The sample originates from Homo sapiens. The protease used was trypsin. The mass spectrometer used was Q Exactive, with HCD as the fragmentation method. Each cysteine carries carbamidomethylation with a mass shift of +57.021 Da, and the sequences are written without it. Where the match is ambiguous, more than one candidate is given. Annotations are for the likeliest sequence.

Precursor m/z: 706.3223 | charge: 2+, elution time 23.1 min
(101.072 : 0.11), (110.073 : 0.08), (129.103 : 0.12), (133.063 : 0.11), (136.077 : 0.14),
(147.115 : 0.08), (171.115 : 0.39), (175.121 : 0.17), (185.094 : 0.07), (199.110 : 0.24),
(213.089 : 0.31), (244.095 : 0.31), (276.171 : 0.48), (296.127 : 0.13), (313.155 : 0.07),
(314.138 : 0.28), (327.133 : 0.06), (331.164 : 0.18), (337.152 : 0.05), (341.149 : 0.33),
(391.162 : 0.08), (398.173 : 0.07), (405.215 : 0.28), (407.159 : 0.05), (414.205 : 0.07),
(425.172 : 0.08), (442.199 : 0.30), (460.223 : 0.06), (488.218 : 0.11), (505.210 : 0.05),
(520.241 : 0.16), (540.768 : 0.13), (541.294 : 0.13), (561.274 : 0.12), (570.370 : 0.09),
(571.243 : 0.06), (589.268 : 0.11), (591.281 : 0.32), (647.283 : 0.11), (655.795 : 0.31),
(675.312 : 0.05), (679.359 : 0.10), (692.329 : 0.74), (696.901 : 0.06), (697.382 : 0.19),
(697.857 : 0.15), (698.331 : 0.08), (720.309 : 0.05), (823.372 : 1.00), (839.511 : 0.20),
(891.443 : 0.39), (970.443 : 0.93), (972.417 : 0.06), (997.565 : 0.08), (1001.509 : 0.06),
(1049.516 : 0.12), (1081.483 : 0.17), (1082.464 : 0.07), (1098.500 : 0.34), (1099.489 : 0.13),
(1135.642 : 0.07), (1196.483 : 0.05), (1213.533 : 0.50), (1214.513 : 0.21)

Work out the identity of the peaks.
| m/z | ion |
|---|---|
| 175.121 | y1 |
| 276.171 | y2 |
| 405.215 | y3 |
| 520.241 | y4 |
| 591.281 | y5 |
| 692.329 | y6 |
| 823.372 | y7 |
| 970.443 | y8 |
| 1098.500 | y9 |
| 1213.533 | y10 |
| 655.795 | y11++ |
| 199.110 | b2 |
| 314.138 | b3 |
| 442.199 | b4 |
| 589.268 | b5 |
| 720.309 | b6 |
| 1081.483 | y9-NH3 |
| 647.283 | y11-NH3++ |
| 296.127 | b3-H2O |
| 425.172 | b4-NH3 |
| 171.115 | a2 |
| 414.205 | a4 |
| 561.274 | a5 |
| 185.094 | internal-PD-CO |
| 213.089 | internal-PD |
| 244.095 | internal-DQ |
| 341.149 | internal-PDQ |
| 488.218 | internal-PDQF |
| 101.072 | imm. Q |

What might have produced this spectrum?
TPDQFMTADETR (0.99)